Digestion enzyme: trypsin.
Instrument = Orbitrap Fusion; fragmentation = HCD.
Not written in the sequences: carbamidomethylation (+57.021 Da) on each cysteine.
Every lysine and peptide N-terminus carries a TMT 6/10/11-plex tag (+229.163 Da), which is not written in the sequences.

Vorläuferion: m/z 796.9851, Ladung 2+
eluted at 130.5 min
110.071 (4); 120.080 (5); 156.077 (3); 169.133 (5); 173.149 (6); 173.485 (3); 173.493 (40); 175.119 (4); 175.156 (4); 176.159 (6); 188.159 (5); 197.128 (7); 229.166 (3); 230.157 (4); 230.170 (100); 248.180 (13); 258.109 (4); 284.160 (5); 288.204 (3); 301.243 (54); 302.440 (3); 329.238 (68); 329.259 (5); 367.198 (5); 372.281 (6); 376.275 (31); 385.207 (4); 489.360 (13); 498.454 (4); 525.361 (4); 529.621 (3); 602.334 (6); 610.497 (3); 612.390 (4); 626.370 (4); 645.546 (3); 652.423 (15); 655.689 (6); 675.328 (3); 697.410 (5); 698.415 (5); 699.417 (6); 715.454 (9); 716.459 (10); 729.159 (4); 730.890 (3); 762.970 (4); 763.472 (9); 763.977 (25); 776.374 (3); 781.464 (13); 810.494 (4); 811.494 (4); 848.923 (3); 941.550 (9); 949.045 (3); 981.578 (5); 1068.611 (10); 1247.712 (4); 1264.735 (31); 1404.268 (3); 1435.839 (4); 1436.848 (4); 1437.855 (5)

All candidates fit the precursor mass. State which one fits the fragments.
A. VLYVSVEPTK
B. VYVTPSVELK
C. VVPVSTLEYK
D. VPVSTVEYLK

D, namely VPVSTVEYLK. The matched b and y ions number 3 for A, 4 for B, 6 for C and 11 for D.

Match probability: 99%
Peak assignments: [(376.275, "y1+"), (489.360, "y2+"), (652.423, "y3+"), (781.464, "y4+"), (981.578, "y6+"), (1068.611, "y7+"), (1264.735, "y9+"), (329.238, "b1+"), (525.361, "b3+"), (612.390, "b4+"), (941.550, "b7+"), (1247.712, "y9-NH3+"), (301.243, "a1+"), (284.160, "internal PVS"), (385.207, "internal PVST"), (230.170, "tag ion")]